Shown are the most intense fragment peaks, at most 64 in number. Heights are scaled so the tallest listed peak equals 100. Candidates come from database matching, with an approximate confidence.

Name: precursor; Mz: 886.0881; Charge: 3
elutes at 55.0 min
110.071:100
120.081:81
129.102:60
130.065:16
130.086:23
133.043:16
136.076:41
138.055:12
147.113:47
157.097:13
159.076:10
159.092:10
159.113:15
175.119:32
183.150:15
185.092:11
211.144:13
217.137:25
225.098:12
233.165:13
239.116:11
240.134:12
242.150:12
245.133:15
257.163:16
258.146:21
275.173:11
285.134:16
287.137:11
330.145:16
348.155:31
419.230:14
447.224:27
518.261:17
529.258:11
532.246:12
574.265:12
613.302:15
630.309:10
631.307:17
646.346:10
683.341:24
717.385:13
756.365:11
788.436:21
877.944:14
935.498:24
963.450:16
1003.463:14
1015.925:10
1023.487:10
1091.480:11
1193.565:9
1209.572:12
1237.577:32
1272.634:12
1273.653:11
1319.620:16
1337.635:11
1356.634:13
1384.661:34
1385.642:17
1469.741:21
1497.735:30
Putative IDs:
* MLFHTTSLC[Carbamidomethyl]FVC[Carbamidomethyl]SHFAAGQSQVK: 95%
Chemical formula: C117H178N32O33S3 | Intensity explained: 40% | Bond coverage: 11 of 22 | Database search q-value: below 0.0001 | Precursor neutral mass: 2655.242 Da | Stretches of unproven order: M1-L2, F3-H4, S7-C9, F10-V11, C12-H14, G18-V22
Marked peaks:
y1 147.113
y6 646.346
y7 717.385
y8 788.436
y9 935.498
y12 1319.620
y17 2+ 963.450
b2 245.133
b4 529.258
b5 630.309
b9 1091.480
b11 1337.635
y1-H2O 129.102
y1-NH3 130.086
a2 217.137
imm H 110.071
imm F 120.081
imm C(cam) 133.043

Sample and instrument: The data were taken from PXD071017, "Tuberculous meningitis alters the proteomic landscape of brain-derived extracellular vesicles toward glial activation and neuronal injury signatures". The sample derives from Oryctolagus cuniculus. Conditions of this sample: material: brain-derived extracellular vesicles. The protease here was trypsin. MS used: Orbitrap Exploris 240.